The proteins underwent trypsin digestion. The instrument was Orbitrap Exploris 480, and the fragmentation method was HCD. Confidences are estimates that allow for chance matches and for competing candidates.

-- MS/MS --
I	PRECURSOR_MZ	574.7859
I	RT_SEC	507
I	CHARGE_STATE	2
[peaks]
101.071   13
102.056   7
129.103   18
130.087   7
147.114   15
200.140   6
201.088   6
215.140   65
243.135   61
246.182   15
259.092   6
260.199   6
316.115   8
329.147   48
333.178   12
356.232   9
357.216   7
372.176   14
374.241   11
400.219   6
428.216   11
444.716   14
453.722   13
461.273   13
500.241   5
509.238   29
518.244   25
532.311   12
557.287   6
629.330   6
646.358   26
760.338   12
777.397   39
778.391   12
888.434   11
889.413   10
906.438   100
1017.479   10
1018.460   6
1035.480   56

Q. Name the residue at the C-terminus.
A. The residue is lysine (K).

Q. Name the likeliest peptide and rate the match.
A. IEEMNAKGEK
Confidence: 0.99

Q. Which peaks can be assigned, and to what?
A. 102.056 -> E immonium; 129.103 -> y1-H2O; 130.087 -> y1-NH3; 147.114 -> y1; 200.140 -> int. AK; 215.140 -> a2; 243.135 -> b2; 259.092 -> int. EE; 333.178 -> y3; 372.176 -> b3; 444.716 -> y8-H2O++; 453.722 -> y8++; 461.273 -> y4; 509.238 -> y9-H2O++; 518.244 -> y9++; 532.311 -> y5; 629.330 -> y6-NH3; 646.358 -> y6; 777.397 -> y7; 888.434 -> y8-H2O; 889.413 -> y8-NH3; 906.438 -> y8; 1017.479 -> y9-H2O; 1018.460 -> y9-NH3; 1035.480 -> y9

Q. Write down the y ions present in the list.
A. y1, y3, y4, y5, y6, y7, y8 and y9.

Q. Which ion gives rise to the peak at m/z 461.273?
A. m/z: 461.273 | Ion: y4 | Description: the last 4 residues (KGEK), charge 1+

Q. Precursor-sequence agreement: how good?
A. Taking 574.7844 as the calculated m/z, the error equals +2.5 ppm.

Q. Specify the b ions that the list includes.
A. b2 and b3.